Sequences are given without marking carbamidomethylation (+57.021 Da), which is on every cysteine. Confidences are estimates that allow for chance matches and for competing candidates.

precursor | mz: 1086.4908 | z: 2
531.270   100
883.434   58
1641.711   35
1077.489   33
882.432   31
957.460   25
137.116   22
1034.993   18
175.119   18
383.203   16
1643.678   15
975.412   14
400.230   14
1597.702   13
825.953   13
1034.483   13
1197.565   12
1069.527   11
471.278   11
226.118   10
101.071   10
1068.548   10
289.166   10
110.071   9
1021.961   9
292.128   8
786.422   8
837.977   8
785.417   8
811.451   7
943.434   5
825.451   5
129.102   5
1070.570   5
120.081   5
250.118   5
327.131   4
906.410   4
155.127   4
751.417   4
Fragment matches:
- y1 +R, 175.119
- y3 +PQ, 400.230
- y4 +M, 531.270
- y8, 975.412
- y17²⁺, 1021.961
- b10, 1197.565
- b14, 1641.711
- y3-NH3, 383.203
- b3-H2O, 327.131
- parent-H2O²⁺, 1077.489
- int. QP, 226.118
- imm. Q, 101.071
Best candidate: ESQPAIWNRDAEEDMPQR (confidence 0.90)
Modifications: none; Share of listed intensity explained: 45%; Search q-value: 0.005; Protein: Mediator of DNA damage checkpoint protein 1 (MDC1, Q14676); Residues: 421-438; Residues the ladder does not order: S2-D10, A11-D14, P16-Q17

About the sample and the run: Organism of origin: Homo sapiens. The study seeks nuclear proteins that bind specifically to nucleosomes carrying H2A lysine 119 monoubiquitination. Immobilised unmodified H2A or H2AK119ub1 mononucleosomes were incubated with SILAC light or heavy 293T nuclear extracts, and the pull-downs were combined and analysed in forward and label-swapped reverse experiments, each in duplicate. Experimental condition: strain: HEK293T; material: nuclear extract pull-down; extract: mononucleosome pull-down, in-gel digest; bait: H2AK119ub1 mononucleosome and unmodified H2A mononucleosome mixed. Protease: trypsin. Fragment spectra were generated by HCD and measured on Q Exactive.